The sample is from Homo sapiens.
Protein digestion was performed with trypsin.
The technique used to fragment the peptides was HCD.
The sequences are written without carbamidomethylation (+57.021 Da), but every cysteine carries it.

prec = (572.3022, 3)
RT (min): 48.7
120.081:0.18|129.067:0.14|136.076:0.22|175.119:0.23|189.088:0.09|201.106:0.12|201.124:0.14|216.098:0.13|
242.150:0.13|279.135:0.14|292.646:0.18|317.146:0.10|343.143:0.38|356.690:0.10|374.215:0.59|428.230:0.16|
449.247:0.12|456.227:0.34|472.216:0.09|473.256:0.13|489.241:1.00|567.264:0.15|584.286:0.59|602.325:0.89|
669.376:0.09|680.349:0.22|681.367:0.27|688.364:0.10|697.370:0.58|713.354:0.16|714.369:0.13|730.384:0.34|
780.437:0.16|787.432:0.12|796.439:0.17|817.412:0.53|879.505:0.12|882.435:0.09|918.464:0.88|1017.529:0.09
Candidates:
- PMNIQLVTSQIDAQR with an M+1 precursor (90%)
Calculated monoisotopic mass: 1712.8880 Da
Bonds covered: 11 of 14
Neutral mass: 1713.885 Da (M+1 peak)
Residues the ladder does not order: P1-N3, A13-Q14
Fragment annotation: 175.119 y1, 189.088 internal TS, 201.106 a2, 201.124 internal VT, 216.098 internal SQ, 242.150 internal IQ, 317.146 internal TSQ, 343.143 b3, 356.690 y6-18^2, 374.215 y3, 428.230 a4, 456.227 b4, 472.216 y4-17, 489.241 y4, 567.264 b5-17, 584.286 b5, 602.325 y5, 669.376 a6, 680.349 b6-17, 697.370 b6, 713.354 y6-17, 730.384 y6, 796.439 b7, 817.412 y7, 918.464 y8, 1017.529 y9